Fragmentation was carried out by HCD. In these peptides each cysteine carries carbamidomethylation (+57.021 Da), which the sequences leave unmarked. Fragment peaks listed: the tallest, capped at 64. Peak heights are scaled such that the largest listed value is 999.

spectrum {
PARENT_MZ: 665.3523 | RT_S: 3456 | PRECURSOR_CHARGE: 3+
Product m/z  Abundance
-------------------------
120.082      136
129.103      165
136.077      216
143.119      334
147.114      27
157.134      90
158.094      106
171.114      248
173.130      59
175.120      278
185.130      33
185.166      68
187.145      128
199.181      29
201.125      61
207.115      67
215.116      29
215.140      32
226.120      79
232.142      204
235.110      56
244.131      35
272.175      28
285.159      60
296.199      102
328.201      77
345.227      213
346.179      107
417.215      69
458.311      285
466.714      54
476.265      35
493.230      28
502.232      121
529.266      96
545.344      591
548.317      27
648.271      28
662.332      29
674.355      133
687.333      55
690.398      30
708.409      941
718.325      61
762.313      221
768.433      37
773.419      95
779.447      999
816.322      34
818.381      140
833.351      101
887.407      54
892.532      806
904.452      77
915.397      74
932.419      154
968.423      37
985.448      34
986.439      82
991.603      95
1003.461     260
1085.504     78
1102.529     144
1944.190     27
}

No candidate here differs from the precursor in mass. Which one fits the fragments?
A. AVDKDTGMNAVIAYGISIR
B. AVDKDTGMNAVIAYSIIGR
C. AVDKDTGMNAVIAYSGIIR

B = AVDKDTGMNAVIAYSIIGR.

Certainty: 99%
Peak identities:
136.077 → immonium Y
143.119 → a(2)
157.134 → internal IA-CO
158.094 → y(1)-NH3
171.114 → b(2)
173.130 → internal SI-CO
175.120 → y(1)
185.130 → internal IA
201.125 → internal SI
207.115 → internal AY-CO
215.116 → y(2)-NH3
232.142 → y(2)
235.110 → internal AY
244.131 → internal DK
285.159 → internal NAV
328.201 → y(3)-NH3
345.227 → y(3)
458.311 → y(4)
466.714 → b(9)++
493.230 → b(10)-H2O++
502.232 → b(10)++
529.266 → b(5)
545.344 → y(5)
687.333 → b(7)
690.398 → y(6)-H2O
708.409 → y(6)
779.447 → y(7)
818.381 → b(8)
892.532 → y(8)
915.397 → b(9)-NH3
932.419 → b(9)
985.448 → b(10)-H2O
986.439 → b(10)-NH3
991.603 → y(9)
1003.461 → b(10)
1085.504 → b(11)-NH3
1102.529 → b(11)